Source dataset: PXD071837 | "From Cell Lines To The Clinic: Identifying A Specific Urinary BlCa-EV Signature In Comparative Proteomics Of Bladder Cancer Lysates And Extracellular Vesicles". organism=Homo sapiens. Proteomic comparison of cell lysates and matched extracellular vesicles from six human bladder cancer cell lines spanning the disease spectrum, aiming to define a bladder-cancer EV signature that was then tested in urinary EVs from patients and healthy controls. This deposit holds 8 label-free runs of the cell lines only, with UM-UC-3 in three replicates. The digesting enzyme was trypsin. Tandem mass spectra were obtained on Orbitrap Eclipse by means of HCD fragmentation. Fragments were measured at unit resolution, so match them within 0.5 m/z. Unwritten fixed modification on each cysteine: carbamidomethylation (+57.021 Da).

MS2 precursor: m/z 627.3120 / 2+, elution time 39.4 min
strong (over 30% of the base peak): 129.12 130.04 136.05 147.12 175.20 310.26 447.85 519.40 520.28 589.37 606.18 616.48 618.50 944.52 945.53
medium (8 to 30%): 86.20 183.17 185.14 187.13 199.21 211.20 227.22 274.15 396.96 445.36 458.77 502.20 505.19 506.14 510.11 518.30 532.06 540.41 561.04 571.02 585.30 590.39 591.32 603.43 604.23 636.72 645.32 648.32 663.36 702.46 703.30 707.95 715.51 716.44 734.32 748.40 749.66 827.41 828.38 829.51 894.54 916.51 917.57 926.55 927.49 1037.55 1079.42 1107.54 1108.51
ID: EDDFRAPLYK 99%
Modifications: none; Chemical formula: C57H84N14O18; Monoisotopic mass: 1252.6088 Da; Mass error: +0.5 ppm; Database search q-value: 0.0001; Observed mass: 1252.609 Da; Order not shown by the fragments: E1-D3, F4-R5, P7-L8
Assigned peaks: {"136.05": "immonium Y", "944.52": "b(8)", "618.50": "precursor-H2O 2+", "147.12": "y(1)", "129.12": "y(1)-H2O", "310.26": "y(2)", "447.85": "y(7) 2+", "945.53": "b(8) isotope", "1107.54": "b(9)", "916.51": "a(8)", "1108.51": "b(9) isotope", "591.32": "y(5)", "734.32": "b(6)", "645.32": "b(5)-H2O", "86.20": "immonium L/I", "927.49": "b(8)-NH3", "663.36": "b(5)", "926.55": "b(8)-H2O", "894.54": "y(7)"}